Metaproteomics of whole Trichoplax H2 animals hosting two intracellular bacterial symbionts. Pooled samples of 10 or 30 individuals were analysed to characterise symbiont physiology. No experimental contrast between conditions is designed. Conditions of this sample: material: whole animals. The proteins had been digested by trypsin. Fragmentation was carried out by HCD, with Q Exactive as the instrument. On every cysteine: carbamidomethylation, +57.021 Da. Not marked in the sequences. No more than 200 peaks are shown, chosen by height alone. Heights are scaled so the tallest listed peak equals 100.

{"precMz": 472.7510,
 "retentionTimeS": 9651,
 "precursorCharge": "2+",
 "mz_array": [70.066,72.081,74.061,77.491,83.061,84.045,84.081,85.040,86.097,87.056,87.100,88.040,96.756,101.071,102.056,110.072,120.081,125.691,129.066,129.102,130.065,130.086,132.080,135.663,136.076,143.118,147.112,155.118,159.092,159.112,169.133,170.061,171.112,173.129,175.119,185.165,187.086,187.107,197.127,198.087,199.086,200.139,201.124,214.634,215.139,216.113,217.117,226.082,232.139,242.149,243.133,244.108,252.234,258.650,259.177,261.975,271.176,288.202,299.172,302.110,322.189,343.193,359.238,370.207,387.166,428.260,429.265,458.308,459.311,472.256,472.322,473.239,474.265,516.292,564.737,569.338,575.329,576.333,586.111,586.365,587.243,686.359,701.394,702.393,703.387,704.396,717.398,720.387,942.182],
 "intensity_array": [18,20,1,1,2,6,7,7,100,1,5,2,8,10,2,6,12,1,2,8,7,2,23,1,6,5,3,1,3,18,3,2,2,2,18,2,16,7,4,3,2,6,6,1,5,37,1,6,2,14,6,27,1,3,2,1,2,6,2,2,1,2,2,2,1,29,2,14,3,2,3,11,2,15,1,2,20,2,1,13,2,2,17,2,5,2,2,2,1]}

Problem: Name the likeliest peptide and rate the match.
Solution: GWDQGLLR [very high, 99%]

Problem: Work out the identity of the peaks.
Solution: immonium Q-NH3 84.045, immonium L/I 86.097, immonium L/I iso1 87.100, immonium D 88.040, immonium Q 101.071, immonium W 159.092, y1 175.119, a2 216.113, a2 iso1 217.117, b2 244.108, y2-NH3 271.176, y2 288.202, internal-QGL 299.172, y4 458.308, y4 iso1 459.311, y5-NH3 569.338, y5 586.365, y6 701.394, y6 iso1 702.393

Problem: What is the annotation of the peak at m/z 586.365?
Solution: For m/z 586.365, the assignment is y5: the last 5 residues (QGLLR), charge 1+.

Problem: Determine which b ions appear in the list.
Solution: b2.